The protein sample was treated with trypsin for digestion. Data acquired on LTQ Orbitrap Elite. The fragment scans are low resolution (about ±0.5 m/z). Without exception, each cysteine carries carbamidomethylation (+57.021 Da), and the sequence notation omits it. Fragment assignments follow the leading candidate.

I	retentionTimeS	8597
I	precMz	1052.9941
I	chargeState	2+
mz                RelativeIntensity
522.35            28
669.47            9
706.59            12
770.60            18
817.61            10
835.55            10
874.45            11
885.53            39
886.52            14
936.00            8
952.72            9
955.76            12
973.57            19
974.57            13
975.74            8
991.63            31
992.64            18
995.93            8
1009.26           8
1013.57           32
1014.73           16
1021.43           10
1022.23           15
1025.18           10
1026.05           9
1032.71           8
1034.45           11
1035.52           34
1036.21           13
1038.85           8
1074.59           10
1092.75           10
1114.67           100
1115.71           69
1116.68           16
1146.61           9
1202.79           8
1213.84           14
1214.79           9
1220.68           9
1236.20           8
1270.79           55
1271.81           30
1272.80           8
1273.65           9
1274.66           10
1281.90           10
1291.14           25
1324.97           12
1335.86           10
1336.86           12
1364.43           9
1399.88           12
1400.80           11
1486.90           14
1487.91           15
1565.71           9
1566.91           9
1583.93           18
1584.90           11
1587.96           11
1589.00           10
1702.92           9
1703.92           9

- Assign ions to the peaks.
  522.35 y_4; 669.47 y_5; 770.60 y_6; 885.53 y_7; 1013.57 y_8; 1114.67 y_9; 1213.84 y_10; 1270.79 y_11; 1399.88 y_12; 1486.90 y_13; 1587.96 y_14; 1702.92 y_15; 706.59 b_7; 835.55 b_8; 991.63 b_10; 1092.75 b_11; 1220.68 b_12; 1335.86 b_13; 1583.93 b_15; 817.61 b_8-H2O; 874.45 b_9-H2O; 973.57 b_10-H2O; 1074.59 b_11-H2O; 1202.79 b_12-H2O; 886.52 y_7 13C; 974.57 b_10-H2O 13C; 992.64 b_10 13C; 1014.73 y_8 13C; 1115.71 y_9 13C; 1214.79 y_10 13C; 1271.81 y_11 13C; 1400.80 y_12 13C; 1487.91 y_13 13C; 1584.90 b_15 13C; 1589.00 y_14 13C; 1703.92 y_15 13C

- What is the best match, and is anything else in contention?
  AFALDTSEGVTQDTFSLM[Oxidation]R (confidence 99%)

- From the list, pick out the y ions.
  y4, y5, y6, y7, y8, y9, y10, y11, y12, y13, y14 and y15.